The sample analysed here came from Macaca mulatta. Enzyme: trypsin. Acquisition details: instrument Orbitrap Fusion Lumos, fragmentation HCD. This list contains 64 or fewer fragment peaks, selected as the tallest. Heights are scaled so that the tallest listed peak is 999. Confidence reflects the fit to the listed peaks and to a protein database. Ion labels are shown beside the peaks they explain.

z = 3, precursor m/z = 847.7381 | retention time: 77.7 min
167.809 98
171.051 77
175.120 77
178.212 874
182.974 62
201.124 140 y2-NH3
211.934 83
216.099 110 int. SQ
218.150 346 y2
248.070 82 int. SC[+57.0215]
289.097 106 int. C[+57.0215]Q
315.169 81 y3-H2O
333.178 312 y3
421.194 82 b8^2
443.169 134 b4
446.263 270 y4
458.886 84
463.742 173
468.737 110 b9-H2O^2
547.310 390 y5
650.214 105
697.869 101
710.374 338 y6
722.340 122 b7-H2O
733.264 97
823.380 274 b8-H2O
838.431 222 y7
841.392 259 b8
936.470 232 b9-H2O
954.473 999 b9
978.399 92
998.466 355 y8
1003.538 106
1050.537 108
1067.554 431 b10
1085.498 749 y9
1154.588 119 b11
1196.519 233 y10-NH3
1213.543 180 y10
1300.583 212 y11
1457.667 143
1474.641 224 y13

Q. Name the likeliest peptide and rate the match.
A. GM[+15.9949]THPLSTLISSSQSC[+57.0215]QYTLDAK (firm)

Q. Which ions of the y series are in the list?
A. y2, y3, y4, y5, y6, y7, y8, y9, y10, y11 and y13.

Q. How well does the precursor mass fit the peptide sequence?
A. The mass error is +1.5 ppm, as the calculated m/z is 847.7368.

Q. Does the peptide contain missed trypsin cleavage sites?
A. No, none.

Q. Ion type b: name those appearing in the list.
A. b4, b8, b9, b10 and b11.